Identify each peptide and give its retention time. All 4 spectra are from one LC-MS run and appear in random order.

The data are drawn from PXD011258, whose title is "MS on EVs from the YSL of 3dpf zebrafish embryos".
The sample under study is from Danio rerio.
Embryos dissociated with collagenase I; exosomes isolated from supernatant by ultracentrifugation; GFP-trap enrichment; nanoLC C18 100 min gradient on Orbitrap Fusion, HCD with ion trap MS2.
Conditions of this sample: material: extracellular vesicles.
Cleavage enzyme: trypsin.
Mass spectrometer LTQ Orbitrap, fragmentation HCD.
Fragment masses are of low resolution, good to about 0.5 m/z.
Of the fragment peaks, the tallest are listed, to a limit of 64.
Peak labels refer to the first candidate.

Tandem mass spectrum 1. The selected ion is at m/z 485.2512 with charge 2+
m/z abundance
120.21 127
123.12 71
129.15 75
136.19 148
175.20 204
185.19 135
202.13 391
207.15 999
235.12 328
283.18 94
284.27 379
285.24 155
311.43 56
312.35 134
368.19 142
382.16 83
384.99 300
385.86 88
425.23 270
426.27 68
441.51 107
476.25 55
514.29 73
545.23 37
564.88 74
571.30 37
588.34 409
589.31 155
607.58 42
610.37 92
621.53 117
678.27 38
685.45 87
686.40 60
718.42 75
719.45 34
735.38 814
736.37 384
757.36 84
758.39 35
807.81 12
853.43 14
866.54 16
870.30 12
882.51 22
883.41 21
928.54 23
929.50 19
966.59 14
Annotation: y1 +R 175.20, y2 +H 312.35, y3 +L 425.23, y4 +Y 588.34, y5 +F 735.38, y5(2+) 368.19, y6 +F 882.51, b2 +SF 235.12, b3 +F 382.16, b4 +Y 545.23, y4-17 571.30, y5-17 718.42, a2 207.15, prec-18(2+) 476.25, imm(F) 120.21, imm(Y) 136.19, y3 M+1 426.27, y4 M+1 589.31, y5-17 M+1 719.45, y5 M+1 736.37
Shortlist: {"SFFYLHR": 0.99}
Elution time: 62.4 minutes

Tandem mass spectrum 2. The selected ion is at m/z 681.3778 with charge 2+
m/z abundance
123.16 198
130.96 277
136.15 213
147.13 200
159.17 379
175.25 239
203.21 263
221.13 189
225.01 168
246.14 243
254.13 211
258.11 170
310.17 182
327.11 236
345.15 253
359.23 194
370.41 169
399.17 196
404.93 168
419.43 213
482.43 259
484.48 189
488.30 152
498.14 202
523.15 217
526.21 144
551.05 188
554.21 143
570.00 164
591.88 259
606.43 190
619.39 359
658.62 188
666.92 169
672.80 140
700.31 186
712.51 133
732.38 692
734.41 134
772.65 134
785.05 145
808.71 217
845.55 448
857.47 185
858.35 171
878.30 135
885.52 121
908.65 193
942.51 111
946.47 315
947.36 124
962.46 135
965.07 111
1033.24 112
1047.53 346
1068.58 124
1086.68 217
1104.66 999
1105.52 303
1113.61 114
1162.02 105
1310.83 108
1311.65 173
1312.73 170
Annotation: y1 +R 175.25, y2 +A 246.14, y3 +L 359.23, y4 +E 488.30, y5 +M 619.39, y6 +L 732.38, y7 +L 845.55, y8 +T 946.47, y9 +T 1047.53, y10 +G 1104.66, b2 +SA 159.17, b3 +V 258.11, y10-18 1086.68, a2 130.96, y8 M+1 947.36, y10 M+1 1105.52
Shortlist: {"SAVGTTLLMELAR": 0.99}
Elution time: 108.3 minutes

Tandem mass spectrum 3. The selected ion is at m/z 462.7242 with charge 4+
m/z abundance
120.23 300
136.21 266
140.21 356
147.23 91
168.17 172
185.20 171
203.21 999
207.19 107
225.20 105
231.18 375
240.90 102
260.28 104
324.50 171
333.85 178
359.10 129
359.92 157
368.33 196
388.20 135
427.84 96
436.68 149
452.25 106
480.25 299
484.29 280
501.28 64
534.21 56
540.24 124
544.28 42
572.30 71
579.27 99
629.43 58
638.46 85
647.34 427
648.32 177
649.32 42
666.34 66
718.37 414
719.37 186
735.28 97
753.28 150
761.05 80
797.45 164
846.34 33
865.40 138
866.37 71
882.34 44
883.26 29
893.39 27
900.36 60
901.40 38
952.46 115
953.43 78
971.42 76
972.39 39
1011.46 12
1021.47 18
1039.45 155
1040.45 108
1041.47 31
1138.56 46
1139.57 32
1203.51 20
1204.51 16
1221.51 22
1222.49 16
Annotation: y1 +K 147.23, y2 +I 260.28, y4 +SH 484.29, y5 +Y 647.34, y6 +A 718.37, y6(2+) 359.92, y7 +F 865.40, y8 +S 952.46, y9 +S 1039.45, y10 +V 1138.56, y11(2+) +H 638.46, y13(2+) +NM 761.05, y14(3+) +P 540.24, b2 +TE 231.18, y9-18 1021.47, a2 203.21, imm(F) 120.23, imm(Y) 136.21, y5 M+1 648.32, y6 M+1 719.37, y7 M+1 866.37, y8 M+1 953.43, y9 M+1 1040.45, y10 M+1 1139.57
Shortlist: {"TEPNMHVSSFAYSHIK": 0.99}
Elution time: 55.4 minutes

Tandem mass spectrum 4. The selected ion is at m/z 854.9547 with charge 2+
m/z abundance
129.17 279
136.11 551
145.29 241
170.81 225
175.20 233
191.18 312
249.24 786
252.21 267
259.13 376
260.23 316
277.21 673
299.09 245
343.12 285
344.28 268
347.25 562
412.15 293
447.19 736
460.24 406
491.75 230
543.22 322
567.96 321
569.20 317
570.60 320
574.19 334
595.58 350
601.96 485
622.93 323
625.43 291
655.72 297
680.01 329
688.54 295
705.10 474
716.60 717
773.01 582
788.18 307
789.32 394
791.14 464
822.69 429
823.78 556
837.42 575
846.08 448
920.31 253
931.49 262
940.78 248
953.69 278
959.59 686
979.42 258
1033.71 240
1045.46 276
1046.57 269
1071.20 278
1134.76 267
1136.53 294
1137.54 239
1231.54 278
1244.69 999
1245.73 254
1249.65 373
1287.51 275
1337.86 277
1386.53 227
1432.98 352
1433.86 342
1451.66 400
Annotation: y2 +LK 260.23, y3 +S 347.25, y4 +L 460.24, y6 +DL 688.54, y7 +T 789.32, y11 1244.69, y11(2+) 622.93, b2 +YL 277.21, b8 920.31, b10 +TD 1136.53, b11 +L 1249.65, b11(2+) 625.43, y1-18 129.17, b2-18 259.13, b4-18 447.19, b11-18 1231.54, a2 249.24, prec-18(2+) 846.08, b10 M+1 1137.54, y11 M+1 1245.73
Shortlist: {"YLSTPDKDTDLLSLK": 0.99}
Elution time: 75.6 minutes